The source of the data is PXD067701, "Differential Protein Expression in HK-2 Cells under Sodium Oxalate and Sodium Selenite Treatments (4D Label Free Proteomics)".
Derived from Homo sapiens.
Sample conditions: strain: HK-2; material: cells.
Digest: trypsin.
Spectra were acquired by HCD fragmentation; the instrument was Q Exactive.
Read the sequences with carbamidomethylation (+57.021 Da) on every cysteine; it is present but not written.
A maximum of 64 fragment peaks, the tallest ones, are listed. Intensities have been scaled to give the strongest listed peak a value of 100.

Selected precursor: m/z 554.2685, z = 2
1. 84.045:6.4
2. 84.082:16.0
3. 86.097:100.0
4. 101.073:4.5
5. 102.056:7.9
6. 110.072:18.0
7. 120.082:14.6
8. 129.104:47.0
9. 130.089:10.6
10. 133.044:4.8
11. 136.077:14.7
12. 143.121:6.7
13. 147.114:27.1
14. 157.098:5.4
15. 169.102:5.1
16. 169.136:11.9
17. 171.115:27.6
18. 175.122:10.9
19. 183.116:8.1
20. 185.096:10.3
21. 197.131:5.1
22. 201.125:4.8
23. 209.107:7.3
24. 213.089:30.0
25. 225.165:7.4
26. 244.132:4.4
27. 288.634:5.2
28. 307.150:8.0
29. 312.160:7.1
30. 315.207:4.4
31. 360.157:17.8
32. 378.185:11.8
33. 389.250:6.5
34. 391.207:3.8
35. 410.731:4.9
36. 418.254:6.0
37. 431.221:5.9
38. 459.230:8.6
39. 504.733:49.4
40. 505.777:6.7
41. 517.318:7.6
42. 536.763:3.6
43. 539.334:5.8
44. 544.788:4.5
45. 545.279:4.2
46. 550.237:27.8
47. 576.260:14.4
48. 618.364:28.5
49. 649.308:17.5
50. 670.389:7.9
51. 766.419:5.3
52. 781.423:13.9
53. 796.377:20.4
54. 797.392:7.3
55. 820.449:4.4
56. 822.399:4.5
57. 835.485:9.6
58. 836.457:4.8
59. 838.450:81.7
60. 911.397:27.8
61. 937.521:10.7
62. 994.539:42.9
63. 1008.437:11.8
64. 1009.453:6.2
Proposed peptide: VPDFVGDACK [near certain, 99%]
Modifications: only the fixed ones
Theoretical neutral mass: 1106.5066 Da
Mass error: +14.3 ppm
Matched intensity: 34%
Cleavages seen: 8 of 9
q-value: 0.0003
Protein match: Major vault protein (MVP, Q14764)
Organism: Homo sapiens
Measured neutral mass: 1106.522 Da
Stretches of unproven order: G6-D7
Peaks accounted for:
84.082 → Imm-K-NH3
120.082 → Imm-F
129.104 → y1-H2O
130.089 → y1-NH3
133.044 → Imm-C(cam)
147.114 → y1
169.136 → a2
197.131 → b2
307.150 → y2
312.160 → b3
378.185 → y3
459.230 → b4
504.733 → y9++
550.237 → y5
649.308 → y6
796.377 → y7
911.397 → y8